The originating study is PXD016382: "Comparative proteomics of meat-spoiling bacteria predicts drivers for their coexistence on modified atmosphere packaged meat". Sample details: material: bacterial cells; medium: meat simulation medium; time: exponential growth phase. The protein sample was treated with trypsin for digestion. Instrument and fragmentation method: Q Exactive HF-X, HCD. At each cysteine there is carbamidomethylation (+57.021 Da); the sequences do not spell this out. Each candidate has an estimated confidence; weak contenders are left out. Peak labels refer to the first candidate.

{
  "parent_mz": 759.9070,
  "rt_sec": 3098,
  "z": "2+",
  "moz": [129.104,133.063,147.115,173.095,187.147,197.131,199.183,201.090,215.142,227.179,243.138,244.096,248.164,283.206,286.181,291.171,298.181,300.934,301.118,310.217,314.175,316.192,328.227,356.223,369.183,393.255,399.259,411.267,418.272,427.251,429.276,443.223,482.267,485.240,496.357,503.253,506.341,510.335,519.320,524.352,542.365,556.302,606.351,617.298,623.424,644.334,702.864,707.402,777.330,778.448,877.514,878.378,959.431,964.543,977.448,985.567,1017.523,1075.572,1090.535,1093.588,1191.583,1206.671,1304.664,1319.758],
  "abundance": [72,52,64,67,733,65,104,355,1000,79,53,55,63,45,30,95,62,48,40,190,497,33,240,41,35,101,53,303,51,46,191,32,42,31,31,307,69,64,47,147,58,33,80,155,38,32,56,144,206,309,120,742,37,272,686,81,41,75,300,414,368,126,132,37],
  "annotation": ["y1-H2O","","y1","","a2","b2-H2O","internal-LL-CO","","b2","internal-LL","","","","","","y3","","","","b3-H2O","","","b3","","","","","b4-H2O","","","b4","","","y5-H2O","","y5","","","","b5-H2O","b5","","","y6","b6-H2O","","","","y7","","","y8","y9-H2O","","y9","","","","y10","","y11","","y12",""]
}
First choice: TLLTLVTCNPDGSK
P(correct): 0.99
Could also be: none found
Elemental formula: C64H111N17O23S
Error: +15.5 ppm
Bonds covered: 10 of 13
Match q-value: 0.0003
Measured neutral mass: 1517.799 Da
Further peaks fit a co-eluting peptide: AELIESVATSTGLTK [z=2] - 201.090 b2 | 248.164 y2 | 314.175 b3 | 418.272 y4 | 519.320 y5 | 556.302 b5 | 606.351 y6 | 707.402 y7 | 877.514 y9 | 964.543 y10 | 1093.588 y11 | 1206.671 y12 | 1319.758 y13